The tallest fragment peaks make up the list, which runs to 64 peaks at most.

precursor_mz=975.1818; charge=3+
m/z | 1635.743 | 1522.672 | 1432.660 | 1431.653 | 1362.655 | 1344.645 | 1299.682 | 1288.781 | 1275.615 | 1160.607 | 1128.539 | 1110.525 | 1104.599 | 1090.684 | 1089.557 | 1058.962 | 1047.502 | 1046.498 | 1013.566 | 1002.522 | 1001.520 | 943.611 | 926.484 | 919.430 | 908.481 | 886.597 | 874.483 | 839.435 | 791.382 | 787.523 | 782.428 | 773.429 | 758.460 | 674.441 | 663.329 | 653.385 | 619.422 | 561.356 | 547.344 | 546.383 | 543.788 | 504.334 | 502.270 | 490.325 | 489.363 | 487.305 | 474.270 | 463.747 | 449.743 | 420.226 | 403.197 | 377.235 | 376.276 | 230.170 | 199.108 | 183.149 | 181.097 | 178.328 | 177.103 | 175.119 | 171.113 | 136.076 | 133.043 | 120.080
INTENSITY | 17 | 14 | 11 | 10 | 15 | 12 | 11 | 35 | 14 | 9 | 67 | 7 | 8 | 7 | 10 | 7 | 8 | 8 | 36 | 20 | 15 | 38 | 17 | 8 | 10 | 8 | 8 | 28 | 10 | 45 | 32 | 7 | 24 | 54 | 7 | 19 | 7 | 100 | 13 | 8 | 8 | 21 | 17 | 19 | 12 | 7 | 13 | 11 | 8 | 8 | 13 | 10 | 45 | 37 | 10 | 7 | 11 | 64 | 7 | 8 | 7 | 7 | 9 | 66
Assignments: 376.276 = y1; 504.334 = y2; 561.356 = y3; 674.441 = y4; 787.523 = y5; 886.597 = y6; 943.611 = y7; 1090.684 = y8; 1288.781 = y10; 377.235 = b1; 490.325 = b2; 653.385 = b3; 782.428 = b4; 926.484 = b6; 1128.539 = b8; 1275.615 = b9; 1362.655 = b10; 1522.672 = b11; 1635.743 = b12; 487.305 = y2-NH3; 908.481 = b6-H2O; 1110.525 = b8-H2O; 1344.645 = b10-H2O; 171.113 = IG internal; 181.097 = PT-H2O internal; 199.108 = PT internal; 403.197 = PTFG internal; 120.080 = F immonium; 133.043 = C(cam) immonium; 136.076 = Y immonium; 230.170 = tag ion
Possible identities: {"[+229.1629]-FIYEGSSDFSC[+57.0215]LPTFGVIIGQK[+229.1629]": "99%"}
Calculated mass: 2922.5243 Da | Error: -0.3 ppm | Intensity explained: 64% | Backbone bonds with an ion: 18 of 21 | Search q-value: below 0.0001 | Protein match: Peroxisomal multifunctional enzyme type 2 (HSD17B4, P51659) | Position in protein: 363-384

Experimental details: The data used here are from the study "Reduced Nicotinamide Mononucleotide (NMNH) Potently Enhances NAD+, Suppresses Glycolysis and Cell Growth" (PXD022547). Sample species: Homo sapiens. The proteins were cleaved with trypsin. Run on Orbitrap Fusion Lumos, fragmented with HCD.